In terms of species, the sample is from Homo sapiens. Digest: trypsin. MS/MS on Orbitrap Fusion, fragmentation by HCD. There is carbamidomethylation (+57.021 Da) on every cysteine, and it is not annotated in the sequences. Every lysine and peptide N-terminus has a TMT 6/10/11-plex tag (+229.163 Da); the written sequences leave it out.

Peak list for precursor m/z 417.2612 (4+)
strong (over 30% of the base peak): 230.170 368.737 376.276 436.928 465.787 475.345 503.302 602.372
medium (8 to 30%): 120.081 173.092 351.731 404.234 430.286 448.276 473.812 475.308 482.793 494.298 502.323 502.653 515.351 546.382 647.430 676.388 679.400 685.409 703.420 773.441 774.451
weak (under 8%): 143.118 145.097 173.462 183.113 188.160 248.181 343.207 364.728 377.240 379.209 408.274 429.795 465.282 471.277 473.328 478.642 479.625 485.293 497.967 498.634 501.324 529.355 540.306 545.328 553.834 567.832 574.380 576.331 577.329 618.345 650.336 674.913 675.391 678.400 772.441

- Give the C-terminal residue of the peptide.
  That is lysine (K).

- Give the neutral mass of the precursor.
  It is 1665.016 Da, since (m/z − 1.00728) × 4 gives that value.

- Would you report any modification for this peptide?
  Nope.

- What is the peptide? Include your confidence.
  1. KDLDGFRK 0.99

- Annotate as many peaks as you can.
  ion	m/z
imm(F)	120.081
whole tag	230.170
b2++	351.731
y4++	368.737
y1	376.276
b3++	408.274
b4++	465.787
y6++	482.793
b5-H2O++	485.293
b5++	494.298
y2-NH3	515.351
y7++	540.306
b6++	567.832

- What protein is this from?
  UTP--glucose-1-phosphate uridylyltransferase (UGP2, Q16851), residues 53 to 60.

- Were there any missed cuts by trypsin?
  The missed-cleavage count is 2, with no cut after K1 and R7.

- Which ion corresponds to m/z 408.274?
  For m/z 408.274, the assignment is b3++: the first 3 residues (KDL), charge 2+.

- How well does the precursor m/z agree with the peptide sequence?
  Computed m/z 417.2618, giving -1.5 ppm error.